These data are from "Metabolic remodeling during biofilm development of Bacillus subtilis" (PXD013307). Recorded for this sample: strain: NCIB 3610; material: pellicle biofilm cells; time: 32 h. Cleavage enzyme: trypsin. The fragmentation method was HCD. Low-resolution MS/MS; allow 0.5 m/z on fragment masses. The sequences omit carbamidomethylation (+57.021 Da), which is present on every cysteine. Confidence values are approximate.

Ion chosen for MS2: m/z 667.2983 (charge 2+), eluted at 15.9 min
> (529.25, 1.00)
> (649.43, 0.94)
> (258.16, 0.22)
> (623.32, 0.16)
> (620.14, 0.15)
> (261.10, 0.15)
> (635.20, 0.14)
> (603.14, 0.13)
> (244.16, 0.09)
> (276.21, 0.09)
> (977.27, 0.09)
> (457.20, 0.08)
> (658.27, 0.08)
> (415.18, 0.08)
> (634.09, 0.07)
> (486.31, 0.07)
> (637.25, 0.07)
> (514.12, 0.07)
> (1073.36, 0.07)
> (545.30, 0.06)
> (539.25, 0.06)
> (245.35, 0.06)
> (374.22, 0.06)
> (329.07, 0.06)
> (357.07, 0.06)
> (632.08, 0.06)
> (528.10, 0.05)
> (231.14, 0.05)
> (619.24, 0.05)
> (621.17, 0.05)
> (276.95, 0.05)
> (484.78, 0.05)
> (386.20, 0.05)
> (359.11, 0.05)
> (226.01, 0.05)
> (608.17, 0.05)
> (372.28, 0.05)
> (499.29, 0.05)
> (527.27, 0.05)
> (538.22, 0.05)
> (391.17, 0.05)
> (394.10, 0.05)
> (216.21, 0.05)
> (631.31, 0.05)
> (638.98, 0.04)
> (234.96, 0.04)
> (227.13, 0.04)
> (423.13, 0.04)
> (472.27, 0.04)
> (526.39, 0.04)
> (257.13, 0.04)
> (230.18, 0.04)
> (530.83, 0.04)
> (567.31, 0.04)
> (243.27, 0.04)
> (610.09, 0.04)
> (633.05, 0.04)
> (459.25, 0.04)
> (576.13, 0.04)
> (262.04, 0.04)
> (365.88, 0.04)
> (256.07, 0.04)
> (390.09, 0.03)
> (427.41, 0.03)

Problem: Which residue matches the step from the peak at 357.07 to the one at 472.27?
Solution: Subtraction gives 115.20, which matches the residue mass of aspartate (D) (115.03).

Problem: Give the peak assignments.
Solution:
261.10  y2
619.24  y5
977.27  y8
603.14  y10++
258.16  b3
357.07  b4
472.27  b5
1073.36  b10
244.16  y2-NH3
329.07  a4

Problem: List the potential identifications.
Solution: AGEVDKDDQDNK
Probability: 0.99

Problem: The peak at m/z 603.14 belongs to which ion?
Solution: The m/z 603.14 peak is y10++, meaning the last 10 residues (EVDKDDQDNK), charge 2+.

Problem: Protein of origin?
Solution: Penicillin-binding protein 3 (pbpC, P42971), residues 83 to 94.

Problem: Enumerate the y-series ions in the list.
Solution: y2, y5, y8 and y10.

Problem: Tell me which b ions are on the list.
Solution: b3, b4, b5 and b10.